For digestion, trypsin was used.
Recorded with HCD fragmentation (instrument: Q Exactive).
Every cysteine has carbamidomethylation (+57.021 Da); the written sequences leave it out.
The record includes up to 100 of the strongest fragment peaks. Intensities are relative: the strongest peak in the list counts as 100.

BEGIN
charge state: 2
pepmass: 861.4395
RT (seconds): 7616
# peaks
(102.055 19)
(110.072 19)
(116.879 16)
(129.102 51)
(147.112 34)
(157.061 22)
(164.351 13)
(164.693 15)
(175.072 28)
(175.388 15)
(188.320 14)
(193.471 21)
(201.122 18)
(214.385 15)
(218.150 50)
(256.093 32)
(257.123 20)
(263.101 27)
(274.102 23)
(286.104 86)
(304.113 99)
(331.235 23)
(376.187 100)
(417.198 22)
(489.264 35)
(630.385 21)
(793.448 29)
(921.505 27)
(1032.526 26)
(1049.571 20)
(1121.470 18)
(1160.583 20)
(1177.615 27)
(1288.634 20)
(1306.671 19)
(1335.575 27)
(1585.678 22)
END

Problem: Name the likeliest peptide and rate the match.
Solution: SSEIQQQQYADLLAK (prob. 99%)

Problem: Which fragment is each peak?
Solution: 102.06 [imm. E], 129.10 [y1-H2O], 147.11 [y1], 157.06 [b2-H2O], 175.07 [b2], 201.12 [y2-NH3], 218.15 [y2], 257.12 [int. QQ], 286.10 [b3-H2O], 304.11 [b3], 331.24 [y3], 417.20 [b4], 630.39 [y6], 793.45 [y7], 921.51 [y8], 1032.53 [y9-NH3], 1049.57 [y9], 1160.58 [y10-NH3], 1177.62 [y10], 1288.63 [y11-NH3]

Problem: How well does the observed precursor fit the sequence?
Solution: Against the calculated m/z of 861.4389, the error is +0.7 ppm.

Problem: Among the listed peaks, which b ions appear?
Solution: b2, b3 and b4.

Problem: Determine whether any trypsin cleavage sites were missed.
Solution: None present.

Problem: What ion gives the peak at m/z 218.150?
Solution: m/z 218.150 is y2: the last 2 residues (AK), charge 1+.